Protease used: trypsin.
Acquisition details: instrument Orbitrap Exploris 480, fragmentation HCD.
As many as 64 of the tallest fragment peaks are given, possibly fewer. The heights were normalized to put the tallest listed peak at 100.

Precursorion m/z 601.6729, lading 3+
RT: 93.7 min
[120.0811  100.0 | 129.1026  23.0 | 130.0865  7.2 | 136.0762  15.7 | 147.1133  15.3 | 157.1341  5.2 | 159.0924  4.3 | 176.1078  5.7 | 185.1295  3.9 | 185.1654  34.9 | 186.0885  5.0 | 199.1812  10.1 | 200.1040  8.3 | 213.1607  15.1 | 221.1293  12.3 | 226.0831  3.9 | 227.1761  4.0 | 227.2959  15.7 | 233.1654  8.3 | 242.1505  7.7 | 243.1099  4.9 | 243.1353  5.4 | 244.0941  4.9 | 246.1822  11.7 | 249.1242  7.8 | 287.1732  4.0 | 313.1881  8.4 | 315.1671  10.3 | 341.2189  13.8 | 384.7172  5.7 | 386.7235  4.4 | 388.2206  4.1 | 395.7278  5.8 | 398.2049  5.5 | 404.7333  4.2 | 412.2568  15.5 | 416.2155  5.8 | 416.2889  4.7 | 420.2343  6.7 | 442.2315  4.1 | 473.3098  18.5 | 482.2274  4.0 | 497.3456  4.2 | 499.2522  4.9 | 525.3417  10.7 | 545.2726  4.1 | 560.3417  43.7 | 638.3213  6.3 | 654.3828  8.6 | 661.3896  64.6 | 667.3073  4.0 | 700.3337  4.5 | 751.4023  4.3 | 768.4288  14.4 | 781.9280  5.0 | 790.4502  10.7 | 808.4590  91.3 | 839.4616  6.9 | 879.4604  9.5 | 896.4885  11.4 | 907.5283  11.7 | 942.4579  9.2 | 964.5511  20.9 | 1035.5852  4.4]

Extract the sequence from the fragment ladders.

At charge 3+, a precursor m/z of 601.6729 gives a neutral mass of 1801.997 Da.

y-ion series, C-terminus onward, starting at 19.018 (water plus a proton):
y1 147.1133: +128.0955 = K
y2 246.1822: +99.0689 = V
y4 416.2889: +170.1067 = a gap that fits A + V, or G + L/I (order open)
y5 473.3098: +57.0209 = G
y6 560.3417: +87.0319 = S
y7 661.3896: +101.0479 = T
y8 808.4590: +147.0694 = F
y9 907.5283: +99.0693 = V
y10 964.5511: +57.0228 = G
y11 1035.5852: +71.0341 = A
Final y -> MH+: 767.42 = unidentified residues

Reading from the N-terminal end, the b series starts at a proton (1.007):
b2 213.1607: +212.1534 = a gap that fits L/I + V (order open)
b3 341.2189: +128.0582 = Q
b4 412.2568: +71.0379 = A
b5 525.3417: +113.0849 = L/I
b6 654.3828: +129.0411 = E
b7 768.4288: +114.0460 = N
b8 839.4616: +71.0328 = A
b9 896.4885: +57.0269 = G

Together the steps give [212.1534 Da]QALENAGVFTSG[170.1067 Da]VK, with each open stretch written as its mass. Any L could be I.

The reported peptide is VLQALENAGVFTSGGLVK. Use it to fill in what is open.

212.1534 Da is VL, whose residues add up to 212.152.
170.1067 Da is GL, whose residues add up to 170.106.
The peptide's calculated mass is 1801.994 Da.

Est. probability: 99%
Ions assigned:
imm(F): 120.0811
y1-H2O: 129.1026
y1-NH3: 130.0865
y1: 147.1133
internal-AL-CO: 157.1341
internal-AL: 185.1295
a2: 185.1654
internal-NA: 186.0885
internal-QA: 200.1040
b2: 213.1607
internal-FT-CO: 221.1293
internal-EN-H2O: 226.0831
internal-LQ: 242.1505
internal-NAG: 243.1099
internal-LE: 243.1353
internal-EN: 244.0941
y2: 246.1822
internal-FT: 249.1242
internal-LQA: 313.1881
internal-SGGL: 315.1671
b3: 341.2189
y8-H2O^2: 395.7278
y8^2: 404.7333
b4: 412.2568
y4: 416.2889
internal-QALE: 442.2315
y5: 473.3098
a5: 497.3456
b5: 525.3417
y6: 560.3417
b6: 654.3828
y7: 661.3896
b7-NH3: 751.4023
b7: 768.4288
y8-H2O: 790.4502
y8: 808.4590
b8: 839.4616
b9-NH3: 879.4604
b9: 896.4885
y9: 907.5283
y10: 964.5511
y11: 1035.5852